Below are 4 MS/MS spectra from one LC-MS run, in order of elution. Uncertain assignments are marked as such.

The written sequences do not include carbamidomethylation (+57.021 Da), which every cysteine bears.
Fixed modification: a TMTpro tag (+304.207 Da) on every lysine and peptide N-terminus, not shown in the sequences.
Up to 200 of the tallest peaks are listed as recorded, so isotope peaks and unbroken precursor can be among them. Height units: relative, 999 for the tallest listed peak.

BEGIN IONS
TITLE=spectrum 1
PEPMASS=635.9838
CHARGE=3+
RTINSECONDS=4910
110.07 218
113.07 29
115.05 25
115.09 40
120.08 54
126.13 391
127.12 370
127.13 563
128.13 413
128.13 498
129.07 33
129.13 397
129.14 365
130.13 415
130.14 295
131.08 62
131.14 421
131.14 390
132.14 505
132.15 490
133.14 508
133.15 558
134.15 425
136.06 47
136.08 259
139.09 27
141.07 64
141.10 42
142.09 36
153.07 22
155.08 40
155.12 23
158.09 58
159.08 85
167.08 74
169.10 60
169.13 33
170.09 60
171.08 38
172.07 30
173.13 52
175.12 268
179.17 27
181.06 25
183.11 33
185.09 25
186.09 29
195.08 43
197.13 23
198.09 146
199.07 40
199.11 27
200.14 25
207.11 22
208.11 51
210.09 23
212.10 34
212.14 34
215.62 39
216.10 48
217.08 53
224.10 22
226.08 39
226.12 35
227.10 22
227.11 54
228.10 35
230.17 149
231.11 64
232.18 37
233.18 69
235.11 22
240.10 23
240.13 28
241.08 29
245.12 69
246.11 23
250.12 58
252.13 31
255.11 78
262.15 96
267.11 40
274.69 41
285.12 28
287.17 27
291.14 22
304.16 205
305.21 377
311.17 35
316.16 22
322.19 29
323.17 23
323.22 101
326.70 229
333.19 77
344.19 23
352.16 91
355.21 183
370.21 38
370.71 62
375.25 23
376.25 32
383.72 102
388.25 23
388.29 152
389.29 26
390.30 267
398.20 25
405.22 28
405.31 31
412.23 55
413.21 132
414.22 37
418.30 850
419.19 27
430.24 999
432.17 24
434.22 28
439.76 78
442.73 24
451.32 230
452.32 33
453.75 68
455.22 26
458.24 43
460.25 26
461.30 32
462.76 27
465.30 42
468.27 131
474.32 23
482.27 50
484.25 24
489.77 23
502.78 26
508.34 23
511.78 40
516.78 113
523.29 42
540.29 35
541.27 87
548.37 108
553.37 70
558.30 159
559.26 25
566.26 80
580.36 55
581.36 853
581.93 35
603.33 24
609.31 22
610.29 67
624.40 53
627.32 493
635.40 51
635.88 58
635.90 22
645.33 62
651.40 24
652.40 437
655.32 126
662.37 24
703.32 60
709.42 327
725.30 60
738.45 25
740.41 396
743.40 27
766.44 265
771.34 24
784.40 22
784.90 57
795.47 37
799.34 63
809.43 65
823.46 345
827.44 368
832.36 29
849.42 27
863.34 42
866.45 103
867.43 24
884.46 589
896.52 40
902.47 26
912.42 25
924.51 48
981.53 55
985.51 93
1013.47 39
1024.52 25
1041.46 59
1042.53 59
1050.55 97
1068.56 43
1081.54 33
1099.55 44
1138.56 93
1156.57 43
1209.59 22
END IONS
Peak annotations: 115.05: internal GG; 126.13: reporter; 127.12: reporter; 127.13: reporter; 128.13: reporter; 128.13: reporter; 129.07: internal AG; 129.13: reporter; 129.14: reporter; 130.13: reporter; 130.14: reporter; 131.08: internal GT-28; 131.14: reporter; 131.14: reporter; 132.14: reporter; 132.15: reporter; 133.14: reporter; 133.15: reporter; 134.15: reporter; 136.08: imm Y; 141.07: internal GT-18; 141.10: internal PA-28; 158.09: y1-17; 159.08: internal GT; 169.10: internal PA; 172.07: internal GGG; 175.12: y1; 186.09: internal AGG; 198.09: internal GGT-18; 207.11: y4-17(2+); 215.62: y4(2+); 216.10: internal GGT; 226.12: internal QP; 228.10: internal TGS-18; 235.11: internal YA; 245.12: y2-17; 246.11: internal TGS; 262.15: y2; 305.21: cleaved tag; 316.16: y3-17; 333.19: y3; 370.71: y7-98(2+); 390.30: a1; 412.23: y4-18; 413.21: y4-17; 414.22: y4-17+i; 418.30: b1; 430.24: y4; 442.73: y9-98(2+); 540.29: y5-18; 541.27: y5-17; 553.37: a2; 558.30: y5; 581.36: b2; 603.33: prec-98(3+); 624.40: a3; 627.32: y6-98; 652.40: b3; 709.42: b4; 725.30: y6; 738.45: a5; 740.41: y7-98; 766.44: b5; 795.47: a6; 823.46: b6; 827.44: y8-98; 884.46: y9-98; 896.52: a7; 924.51: b7; 981.53: b8; 985.51: y10-98; 1042.53: y11-98; 1050.55: b9-18; 1068.56: b9; 1099.55: y12-98; 1156.57: y13-98
ID: IYAGGGTGSLS(+79.97)QPASR
Assignment confidence: confident, 99%
Matched intensity: 72%

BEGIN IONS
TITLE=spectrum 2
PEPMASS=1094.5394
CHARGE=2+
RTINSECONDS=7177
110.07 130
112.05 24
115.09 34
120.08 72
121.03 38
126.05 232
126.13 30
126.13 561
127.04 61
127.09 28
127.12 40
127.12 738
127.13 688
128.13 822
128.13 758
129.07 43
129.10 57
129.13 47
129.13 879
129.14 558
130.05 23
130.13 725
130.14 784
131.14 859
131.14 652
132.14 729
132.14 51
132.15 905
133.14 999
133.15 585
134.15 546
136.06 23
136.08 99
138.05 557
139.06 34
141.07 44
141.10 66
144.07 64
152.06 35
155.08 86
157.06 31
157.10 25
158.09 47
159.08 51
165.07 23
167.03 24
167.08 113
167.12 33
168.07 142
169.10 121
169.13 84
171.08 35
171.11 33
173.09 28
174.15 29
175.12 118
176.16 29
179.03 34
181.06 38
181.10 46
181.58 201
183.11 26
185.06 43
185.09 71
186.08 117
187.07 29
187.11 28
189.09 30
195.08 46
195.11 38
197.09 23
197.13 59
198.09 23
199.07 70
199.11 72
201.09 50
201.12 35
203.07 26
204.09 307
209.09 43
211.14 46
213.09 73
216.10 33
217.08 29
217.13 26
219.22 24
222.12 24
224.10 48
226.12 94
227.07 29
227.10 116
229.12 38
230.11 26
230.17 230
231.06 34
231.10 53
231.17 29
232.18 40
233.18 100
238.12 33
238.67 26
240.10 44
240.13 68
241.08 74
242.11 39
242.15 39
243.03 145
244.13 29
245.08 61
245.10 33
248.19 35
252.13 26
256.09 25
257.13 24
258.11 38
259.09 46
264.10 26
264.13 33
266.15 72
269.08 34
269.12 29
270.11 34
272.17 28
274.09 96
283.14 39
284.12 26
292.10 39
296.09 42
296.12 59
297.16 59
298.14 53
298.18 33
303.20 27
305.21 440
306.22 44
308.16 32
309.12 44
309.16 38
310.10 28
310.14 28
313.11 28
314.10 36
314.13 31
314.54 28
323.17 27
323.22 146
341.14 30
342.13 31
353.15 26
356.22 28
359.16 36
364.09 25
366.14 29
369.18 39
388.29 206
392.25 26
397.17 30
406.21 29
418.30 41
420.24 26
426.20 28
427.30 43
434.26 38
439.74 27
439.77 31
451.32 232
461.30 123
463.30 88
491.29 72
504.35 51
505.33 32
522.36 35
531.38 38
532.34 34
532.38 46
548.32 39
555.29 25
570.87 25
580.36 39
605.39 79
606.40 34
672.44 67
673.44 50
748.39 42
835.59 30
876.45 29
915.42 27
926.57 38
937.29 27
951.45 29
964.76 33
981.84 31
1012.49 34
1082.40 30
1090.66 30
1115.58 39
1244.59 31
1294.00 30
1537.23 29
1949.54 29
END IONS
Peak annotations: 126.13: reporter; 126.13: reporter; 127.12: reporter; 127.12: reporter; 127.13: reporter; 128.13: reporter; 128.13: reporter; 129.13: reporter; 129.13: reporter; 129.14: reporter; 130.13: reporter; 130.14: reporter; 131.14: reporter; 131.14: reporter; 132.14: reporter; 132.14: reporter; 132.15: reporter; 133.14: reporter; 133.15: reporter; 134.15: reporter; 158.09: y1-17; 175.12: y1; 305.21: cleaved tag; 306.22: cleaved tag+i; 463.30: a1; 491.29: b1; 548.32: b2; 748.39: y7; 876.45: y8; 1115.58: y11-18
ID: WGPGS(+79.97)SVGSLQALSSSQR
Assignment confidence: unlikely, 30%
Close rivals: WGPGSS(+79.97)VGSLQALSSSQR, unlikely, 20%; WGPGSSVGS(+79.97)LQALSSSQR, unlikely, 10%
Too few site-determining ions to place the modification firmly.

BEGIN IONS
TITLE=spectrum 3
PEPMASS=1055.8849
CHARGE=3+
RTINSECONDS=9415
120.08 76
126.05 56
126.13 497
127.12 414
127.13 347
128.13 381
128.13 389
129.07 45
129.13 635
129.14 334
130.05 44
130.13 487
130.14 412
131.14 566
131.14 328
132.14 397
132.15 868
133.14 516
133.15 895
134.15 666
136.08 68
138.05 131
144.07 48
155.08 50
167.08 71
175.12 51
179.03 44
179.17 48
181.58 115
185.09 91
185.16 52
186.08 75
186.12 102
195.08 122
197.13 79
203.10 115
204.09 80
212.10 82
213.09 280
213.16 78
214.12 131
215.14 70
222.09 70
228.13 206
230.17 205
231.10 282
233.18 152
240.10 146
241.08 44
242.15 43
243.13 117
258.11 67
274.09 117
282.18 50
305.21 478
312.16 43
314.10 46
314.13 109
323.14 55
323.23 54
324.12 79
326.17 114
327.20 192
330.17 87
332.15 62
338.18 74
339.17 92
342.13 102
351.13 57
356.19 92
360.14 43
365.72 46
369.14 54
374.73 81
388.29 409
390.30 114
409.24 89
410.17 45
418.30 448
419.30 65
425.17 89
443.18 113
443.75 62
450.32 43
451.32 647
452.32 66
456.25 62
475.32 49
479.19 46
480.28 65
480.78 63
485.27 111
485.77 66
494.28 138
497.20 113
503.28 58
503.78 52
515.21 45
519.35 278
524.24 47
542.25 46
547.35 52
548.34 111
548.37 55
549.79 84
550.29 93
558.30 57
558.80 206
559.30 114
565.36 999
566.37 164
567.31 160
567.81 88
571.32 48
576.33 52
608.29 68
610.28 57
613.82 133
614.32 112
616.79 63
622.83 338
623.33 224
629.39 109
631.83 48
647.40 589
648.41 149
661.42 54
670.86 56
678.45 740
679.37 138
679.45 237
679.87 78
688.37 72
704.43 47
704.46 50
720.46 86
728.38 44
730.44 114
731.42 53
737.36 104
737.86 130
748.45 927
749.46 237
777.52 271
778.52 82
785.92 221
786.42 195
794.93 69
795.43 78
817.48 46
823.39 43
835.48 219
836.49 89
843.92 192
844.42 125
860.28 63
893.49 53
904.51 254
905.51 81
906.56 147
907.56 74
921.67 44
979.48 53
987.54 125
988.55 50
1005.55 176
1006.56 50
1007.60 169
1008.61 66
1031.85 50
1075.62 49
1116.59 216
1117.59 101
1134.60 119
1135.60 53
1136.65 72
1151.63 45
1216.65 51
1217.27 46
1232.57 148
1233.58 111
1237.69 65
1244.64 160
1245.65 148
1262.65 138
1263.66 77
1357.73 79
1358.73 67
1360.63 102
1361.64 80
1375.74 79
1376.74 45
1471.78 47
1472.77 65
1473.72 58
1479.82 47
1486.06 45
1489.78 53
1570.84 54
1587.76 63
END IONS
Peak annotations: 126.13: reporter; 127.12: reporter; 127.13: reporter; 128.13: reporter; 128.13: reporter; 129.13: reporter; 129.14: reporter; 130.13: reporter; 130.14: reporter; 131.14: reporter; 131.14: reporter; 132.14: reporter; 132.15: reporter; 133.14: reporter; 133.15: reporter; 134.15: reporter; 185.16: internal VL-28; 186.12: internal NV-28; 203.10: internal TE-28; 213.09: internal TE-18; 213.16: internal VL; 214.12: internal NV; 215.14: internal LE-28; 228.13: internal LN; 231.10: internal TE; 240.10: internal EQ-18; 242.15: internal QL; 243.13: internal LE; 258.11: internal EQ; 305.21: cleaved tag; 312.16: internal TEV-18; 314.13: internal TET-18; 327.20: internal LNV; 330.17: internal TEV; 332.15: internal TET; 342.13: internal ETE-18; 356.19: internal QLN; 360.14: internal ETE; 390.30: a1; 418.30: b1; 419.30: b1+i; 451.32: y1; 452.32: y1+i; 456.25: internal NVLE; 519.35: b2; 547.35: y2-18; 548.34: y2-17; 565.36: y2; 566.37: y2+i; 629.39: b3-18; 647.40: b3; 648.41: b3+i; 661.42: y3-17; 678.45: y3; 679.45: y3+i; 720.46: a4; 730.44: b4-18; 731.42: b4-17; 748.45: b4; 749.46: b4+i; 777.52: y4; 778.52: y4+i; 817.48: b5-18; 835.48: b5; 836.49: b5+i; 904.51: b6-98; 905.51: b6-98+i; 906.56: y5; 907.56: y5+i; 1005.55: b7-98; 1006.56: b7-98+i; 1007.60: y6; 1008.61: y6+i; 1134.60: b8-98; 1135.60: b8-98+i; 1136.65: y7; 1232.57: b8; 1233.58: b8+i; 1237.69: y8; 1262.65: b9-98; 1263.66: b9-98+i; 1360.63: b9; 1361.64: b9+i; 1375.74: b10-98; 1376.74: b10-98+i; 1473.72: b10; 1479.82: y10; 1489.78: b11-98; 1587.76: b11
ID: LTQTSS(+79.97)TEQLNVLETETEVLNK
Assignment confidence: likely, 75%
Close rivals: LTQTSST(+79.97)EQLNVLETETEVLNK, unlikely, 10%; LTQTS(+79.97)STEQLNVLETETEVLNK, unlikely, 10%
Too few site-determining ions to place the modification firmly.

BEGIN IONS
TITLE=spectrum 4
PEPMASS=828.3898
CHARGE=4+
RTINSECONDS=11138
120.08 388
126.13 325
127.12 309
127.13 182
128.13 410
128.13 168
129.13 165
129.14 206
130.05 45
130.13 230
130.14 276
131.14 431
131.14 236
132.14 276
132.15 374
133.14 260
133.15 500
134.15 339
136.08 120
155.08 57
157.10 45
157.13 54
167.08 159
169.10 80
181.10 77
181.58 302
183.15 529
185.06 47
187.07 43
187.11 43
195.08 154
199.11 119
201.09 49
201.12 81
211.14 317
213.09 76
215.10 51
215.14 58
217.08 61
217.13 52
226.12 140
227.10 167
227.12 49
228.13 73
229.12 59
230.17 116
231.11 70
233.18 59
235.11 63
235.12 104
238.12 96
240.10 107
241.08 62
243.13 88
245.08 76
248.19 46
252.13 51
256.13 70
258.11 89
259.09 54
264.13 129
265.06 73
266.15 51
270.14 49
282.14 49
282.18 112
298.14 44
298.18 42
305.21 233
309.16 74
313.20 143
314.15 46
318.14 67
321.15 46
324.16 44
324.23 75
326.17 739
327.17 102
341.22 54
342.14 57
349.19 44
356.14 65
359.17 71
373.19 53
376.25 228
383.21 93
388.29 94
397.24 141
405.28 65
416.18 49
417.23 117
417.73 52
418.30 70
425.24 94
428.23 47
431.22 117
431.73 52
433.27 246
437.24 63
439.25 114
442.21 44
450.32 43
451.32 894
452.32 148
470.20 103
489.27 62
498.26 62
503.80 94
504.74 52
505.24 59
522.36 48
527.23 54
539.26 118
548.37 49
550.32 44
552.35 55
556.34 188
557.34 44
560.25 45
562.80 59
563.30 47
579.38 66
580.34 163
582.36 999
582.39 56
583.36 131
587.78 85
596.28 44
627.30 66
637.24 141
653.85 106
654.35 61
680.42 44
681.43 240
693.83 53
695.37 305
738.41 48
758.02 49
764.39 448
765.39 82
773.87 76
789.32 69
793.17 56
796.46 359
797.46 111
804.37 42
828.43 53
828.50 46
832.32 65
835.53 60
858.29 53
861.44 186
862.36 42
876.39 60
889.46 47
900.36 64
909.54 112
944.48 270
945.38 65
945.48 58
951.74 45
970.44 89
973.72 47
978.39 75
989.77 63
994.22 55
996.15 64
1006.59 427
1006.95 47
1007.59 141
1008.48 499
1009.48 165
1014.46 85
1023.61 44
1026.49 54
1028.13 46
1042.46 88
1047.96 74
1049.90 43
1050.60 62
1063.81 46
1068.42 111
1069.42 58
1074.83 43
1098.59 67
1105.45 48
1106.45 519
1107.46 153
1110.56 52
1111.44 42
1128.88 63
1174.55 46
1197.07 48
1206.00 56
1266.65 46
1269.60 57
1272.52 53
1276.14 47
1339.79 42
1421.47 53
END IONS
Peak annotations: 120.08: imm F; 126.13: reporter; 127.12: reporter; 127.13: reporter; 128.13: reporter; 128.13: reporter; 129.13: reporter; 129.14: reporter; 130.13: reporter; 130.14: reporter; 131.14: reporter; 131.14: reporter; 132.14: reporter; 132.15: reporter; 133.14: reporter; 133.15: reporter; 134.15: reporter; 305.21: cleaved tag; 324.23: internal LPL; 326.17: internal PLD; 327.17: internal PLD+i; 341.22: y3(2+); 373.19: internal PFQ; 405.28: a1; 425.24: internal PLDV; 433.27: b1; 439.25: internal LPLD; 451.32: y1; 452.32: y1+i; 503.80: y6(2+); 552.35: a2; 580.34: b2; 582.36: y2; 583.36: y2+i; 637.24: internal PS(+79.97)PFQ; 681.43: y3; 695.37: b3; 764.39: b4-98; 765.39: b4-98+i; 796.46: y4; 797.46: y4+i; 861.44: b5-98; 862.36: b4; 909.54: y5; 1006.59: y6; 1007.59: y6+i; 1008.48: b6-98; 1009.48: b6-98+i; 1042.46: b6-64; 1106.45: b6; 1107.46: b6+i; 1272.52: b8-98
ID: QFDS(+79.97)PM(+15.99)PS(+79.97)PFQGGSFTLPLDVMK
Assignment confidence: probable, 90%
Close rivals: QFDS(+79.97)PM(+15.99)PSPFQGGS(+79.97)FTLPLDVMK, unlikely, 5%
Too few site-determining ions to place the modification firmly.
Matched intensity: 54%

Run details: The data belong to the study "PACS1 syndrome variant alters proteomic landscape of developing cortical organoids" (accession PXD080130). Species sampled: Homo sapiens. Recorded for this sample: material: cortical organoids. Cleaved with trypsin. Acquisition details: instrument Orbitrap Fusion Lumos, fragmentation HCD.